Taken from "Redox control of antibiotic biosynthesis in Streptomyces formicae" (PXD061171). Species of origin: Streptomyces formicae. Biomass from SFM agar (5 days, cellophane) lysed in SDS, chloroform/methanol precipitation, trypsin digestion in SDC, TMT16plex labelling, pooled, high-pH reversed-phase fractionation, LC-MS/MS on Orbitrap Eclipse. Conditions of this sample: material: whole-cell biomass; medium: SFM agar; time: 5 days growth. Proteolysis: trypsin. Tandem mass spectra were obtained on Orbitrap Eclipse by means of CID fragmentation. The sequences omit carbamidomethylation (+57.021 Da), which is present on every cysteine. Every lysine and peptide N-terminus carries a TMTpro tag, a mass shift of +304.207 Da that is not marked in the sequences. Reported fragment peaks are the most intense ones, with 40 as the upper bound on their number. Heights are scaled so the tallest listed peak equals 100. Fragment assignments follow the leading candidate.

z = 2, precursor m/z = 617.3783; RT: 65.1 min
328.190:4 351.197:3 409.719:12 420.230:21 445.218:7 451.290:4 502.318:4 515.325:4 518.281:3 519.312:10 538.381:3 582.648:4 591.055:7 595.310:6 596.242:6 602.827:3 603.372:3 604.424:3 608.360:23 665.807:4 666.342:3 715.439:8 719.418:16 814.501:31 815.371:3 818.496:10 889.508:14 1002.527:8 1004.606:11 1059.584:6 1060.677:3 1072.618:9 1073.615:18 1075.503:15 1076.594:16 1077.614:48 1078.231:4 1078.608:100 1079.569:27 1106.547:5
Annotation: 814.50: y8 | 608.36: precursor-H2O++ | 420.23: b1 | 719.42: b4 | 889.51: b6 | 818.50: b5 | 519.31: b2 | 715.44: y7 | 1059.58: b8 | 328.19: y3-NH3 | 515.33: y5
Possible identities: {"DVTVVALGR": 0.99}
Theoretical neutral mass: 1232.7413 Da | Error: +0.6 ppm | Bonds covered: 6 of 8 | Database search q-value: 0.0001 | Protein: Acetoin dehydrogenase E1 component beta-subunit (KY5_1918c, A0A291Q603) | Residues: 213-221 | Neutral mass: 1232.742 Da | Order not fixed by the main ion series: T3-V4, L7-G8